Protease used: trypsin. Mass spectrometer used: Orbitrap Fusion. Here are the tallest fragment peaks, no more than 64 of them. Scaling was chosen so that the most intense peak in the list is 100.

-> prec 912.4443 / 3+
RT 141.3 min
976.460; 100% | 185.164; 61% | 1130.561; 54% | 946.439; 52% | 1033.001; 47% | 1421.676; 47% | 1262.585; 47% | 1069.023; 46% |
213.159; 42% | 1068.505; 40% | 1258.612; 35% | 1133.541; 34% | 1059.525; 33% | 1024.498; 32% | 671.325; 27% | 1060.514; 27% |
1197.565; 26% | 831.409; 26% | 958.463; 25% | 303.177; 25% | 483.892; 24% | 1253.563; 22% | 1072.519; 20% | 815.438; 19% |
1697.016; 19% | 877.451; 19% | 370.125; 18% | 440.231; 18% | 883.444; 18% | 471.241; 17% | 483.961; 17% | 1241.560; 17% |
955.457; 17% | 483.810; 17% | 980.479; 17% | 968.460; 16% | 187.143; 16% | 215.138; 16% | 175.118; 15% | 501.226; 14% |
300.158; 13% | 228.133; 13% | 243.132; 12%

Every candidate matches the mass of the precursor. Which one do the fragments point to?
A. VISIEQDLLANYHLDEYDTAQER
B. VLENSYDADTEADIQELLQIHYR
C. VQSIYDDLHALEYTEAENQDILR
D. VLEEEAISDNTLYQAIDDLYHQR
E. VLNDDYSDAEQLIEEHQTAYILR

Choice D, VLEEEAISDNTLYQAIDDLYHQR. The b and y ions that match come to 2 for A, 3 for B, 2 for C, 16 for D and 2 for E.

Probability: 99%
Labelled peaks:
175.12	y1
303.18	y2
440.23	y3
831.41	y6
946.44	y7
1059.53	y8
1130.56	y9
1258.61	y10
1421.68	y11
976.46	y16²⁺
1033.00	y17²⁺
1068.51	y18²⁺
1197.57	y20²⁺
213.16	b2
471.24	b4
671.33	b6
1024.50	y17-NH3²⁺
1253.56	y21-NH3²⁺
968.46	b9-H2O
185.16	a2
187.14	int. TL-CO
215.14	int. TL
243.13	int. LE